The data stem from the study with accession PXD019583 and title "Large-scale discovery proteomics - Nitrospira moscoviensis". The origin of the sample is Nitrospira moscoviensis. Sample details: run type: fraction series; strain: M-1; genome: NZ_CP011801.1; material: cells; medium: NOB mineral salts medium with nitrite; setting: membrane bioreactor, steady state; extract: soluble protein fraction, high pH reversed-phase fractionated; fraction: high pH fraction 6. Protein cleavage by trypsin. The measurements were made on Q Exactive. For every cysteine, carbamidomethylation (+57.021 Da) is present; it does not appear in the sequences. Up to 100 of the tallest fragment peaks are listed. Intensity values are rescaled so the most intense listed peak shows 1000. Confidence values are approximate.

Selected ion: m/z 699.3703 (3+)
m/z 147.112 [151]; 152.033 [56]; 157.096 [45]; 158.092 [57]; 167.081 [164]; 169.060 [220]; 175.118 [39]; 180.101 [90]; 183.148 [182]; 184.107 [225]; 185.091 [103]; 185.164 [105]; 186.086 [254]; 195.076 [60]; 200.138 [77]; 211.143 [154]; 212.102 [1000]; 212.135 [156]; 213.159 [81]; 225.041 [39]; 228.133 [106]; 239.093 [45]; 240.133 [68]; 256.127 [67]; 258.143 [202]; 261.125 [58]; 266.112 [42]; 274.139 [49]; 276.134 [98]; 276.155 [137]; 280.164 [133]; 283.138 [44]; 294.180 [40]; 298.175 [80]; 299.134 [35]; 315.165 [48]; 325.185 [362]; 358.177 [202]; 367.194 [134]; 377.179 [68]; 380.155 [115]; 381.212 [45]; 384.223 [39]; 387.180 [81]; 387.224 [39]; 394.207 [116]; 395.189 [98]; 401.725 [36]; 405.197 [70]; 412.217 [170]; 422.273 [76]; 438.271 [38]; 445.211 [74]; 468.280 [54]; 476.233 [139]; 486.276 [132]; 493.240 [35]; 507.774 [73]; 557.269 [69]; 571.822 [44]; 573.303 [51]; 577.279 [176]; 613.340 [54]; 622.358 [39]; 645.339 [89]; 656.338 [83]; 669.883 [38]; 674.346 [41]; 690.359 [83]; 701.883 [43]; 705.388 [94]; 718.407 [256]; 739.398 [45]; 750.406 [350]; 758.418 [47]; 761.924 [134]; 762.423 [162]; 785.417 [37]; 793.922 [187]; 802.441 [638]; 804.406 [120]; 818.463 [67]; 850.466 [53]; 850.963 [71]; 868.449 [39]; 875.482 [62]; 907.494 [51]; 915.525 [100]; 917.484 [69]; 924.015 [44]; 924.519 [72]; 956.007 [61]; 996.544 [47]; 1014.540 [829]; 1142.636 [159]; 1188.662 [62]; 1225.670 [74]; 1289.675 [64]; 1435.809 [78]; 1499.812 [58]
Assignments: y1 = 147.112 | y2 = 276.155 | y3 = 405.197 | y4 = 476.233 | y5 = 577.279 | y6 = 690.359 | y7 = 804.406 | y8 = 917.484 | y9 = 1014.540 | y9++ = 507.774 | y10 = 1142.636 | y10++ = 571.822 | y11 = 1289.675 | y11++ = 645.339 | y12++ = 701.883 | y13 = 1499.812 | y13++ = 750.406 | y14++ = 793.922 | y15++ = 850.466 | y16++ = 907.494 | y17++ = 956.007 | b2 = 186.086 | b3 = 283.138 | y2-H2O = 258.143 | y11-CH4SO = 1225.670 | y11-CH4SO++ = 613.340 | y12-CH4SO++ = 669.883 | y13-CH4SO = 1435.809 | y13-CH4SO++ = 718.407 | y14-CH4SO++ = 761.924 | y14-NH3++ = 785.417 | y15-CH4SO++ = 818.463 | y16-CH4SO++ = 875.482 | y17-CH4SO++ = 924.015 | b2-NH3 = 169.060 | b3-NH3 = 266.112 | b4-NH3 = 380.155 | b5-NH3 = 493.240 | a2 = 158.092 | internal SP-CO = 157.096 | internal SP-H2O = 167.081 | internal PL-CO = 183.148 | internal NP-CO = 184.107 | internal SP = 185.091 | internal NL-CO = 200.138 | internal PL = 211.143 | internal NP = 212.102 | internal NL = 228.133 | internal LM[Oxidation] = 261.125 | internal M[Oxidation]K = 276.134 | internal LSP-H2O = 280.164 | internal LSP = 298.175 | internal NLS = 315.165 | internal PNL = 325.185 | internal PLM[Oxidation] = 358.177 | internal PNLS = 412.217 | internal PLNL = 438.271 | internal SPLM[Oxidation] = 445.211 | y14-CH4SO++ isotope = 762.423 | y15++ isotope = 850.963 | y17-CH4SO++ isotope = 924.519
Best hit: ANPNLSPLM[Oxidation]KPLNLTAEEK (confidence 99%)
Modifications: oxidation on M9
Formula: C91H154N24O30S
Mass error: -4.4 ppm
Matched intensity: 73%
Backbone bonds with an ion: 17 of 18
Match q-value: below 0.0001
Neutral mass: 2095.089 Da
Residues the ladder does not order: A1-N2